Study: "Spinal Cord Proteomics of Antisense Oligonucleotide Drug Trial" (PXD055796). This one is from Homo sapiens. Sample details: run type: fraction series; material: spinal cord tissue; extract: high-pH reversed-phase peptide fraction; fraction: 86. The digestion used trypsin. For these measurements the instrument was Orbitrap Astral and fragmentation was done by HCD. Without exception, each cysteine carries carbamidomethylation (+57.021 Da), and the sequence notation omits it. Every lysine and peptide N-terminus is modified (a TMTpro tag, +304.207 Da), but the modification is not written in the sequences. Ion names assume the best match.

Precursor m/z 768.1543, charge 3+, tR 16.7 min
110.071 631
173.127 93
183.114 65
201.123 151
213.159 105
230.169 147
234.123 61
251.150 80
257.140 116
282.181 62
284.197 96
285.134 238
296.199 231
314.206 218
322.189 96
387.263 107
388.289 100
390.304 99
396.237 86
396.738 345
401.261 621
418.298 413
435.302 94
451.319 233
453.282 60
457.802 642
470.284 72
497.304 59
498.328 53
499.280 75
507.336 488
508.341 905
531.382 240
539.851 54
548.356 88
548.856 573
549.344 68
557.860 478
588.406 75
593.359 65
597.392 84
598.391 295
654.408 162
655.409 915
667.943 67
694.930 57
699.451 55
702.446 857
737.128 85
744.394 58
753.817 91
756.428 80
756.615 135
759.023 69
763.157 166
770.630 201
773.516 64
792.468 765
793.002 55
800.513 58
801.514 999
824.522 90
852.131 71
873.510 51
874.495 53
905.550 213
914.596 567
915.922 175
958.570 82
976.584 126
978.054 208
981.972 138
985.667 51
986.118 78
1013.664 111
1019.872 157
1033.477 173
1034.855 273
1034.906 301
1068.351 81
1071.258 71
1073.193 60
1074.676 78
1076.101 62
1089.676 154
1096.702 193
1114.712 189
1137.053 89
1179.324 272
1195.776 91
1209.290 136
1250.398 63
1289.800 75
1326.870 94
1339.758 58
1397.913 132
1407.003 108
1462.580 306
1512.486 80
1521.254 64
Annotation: y1 = 451.319; y2 = 508.341; y3 = 655.409; y4 = 792.468; y4++ = 396.738; y5 = 905.550; y5++ = 453.282; y6 = 976.584; y7 = 1089.676; y9 = 1289.800; y10++ = 694.930; b1 = 418.298; b2 = 531.382; b3 = 588.406; b4 = 702.446; b5 = 801.514; b6 = 914.596; b7 = 1013.664; b8 = 1114.712; b10 = 1326.870; b11 = 1397.913; b13++ = 824.522; b8-H2O = 1096.702; b9-H2O = 1195.776; a1 = 390.304; a5 = 773.516; a7 = 985.667; internal VT-CO = 173.127; internal VT-H2O = 183.114; internal VT = 201.123; internal VL = 213.159; internal IH = 251.150; internal HF-CO = 257.140; internal VLA = 284.197; internal HF = 285.134; internal LVT-H2O = 296.199; internal LVT = 314.206; internal AIH = 322.189; imm(H) = 110.071
Leading candidate: LLGNVLVTVLAIHFGK (99%)
Theoretical neutral mass: 2301.4434 Da
Matched intensity: 53%
Bonds covered: 15 of 15
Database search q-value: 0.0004
Residues the ladder does not order: none